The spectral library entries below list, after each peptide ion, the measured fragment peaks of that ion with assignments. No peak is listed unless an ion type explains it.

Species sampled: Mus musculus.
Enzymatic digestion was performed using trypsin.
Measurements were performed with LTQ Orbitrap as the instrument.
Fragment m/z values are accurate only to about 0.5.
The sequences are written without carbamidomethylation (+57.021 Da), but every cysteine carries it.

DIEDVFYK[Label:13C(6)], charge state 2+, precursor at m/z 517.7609
153.30	3	y_1
201.29	28	a_2
228.97	17	b_2
316.32	7	y_2
340.08	4	b_3-H2O
358.13	4	b_3
463.21	11	y_3
473.29	3	b_4
508.85	4	precursor-H2O++
554.27	3	b_5-H2O
562.47	3	y_4
572.31	4	b_5
677.29	14	y_5
806.47	100	y_6
882.39	5	b_7
ID confidence: confident, 99%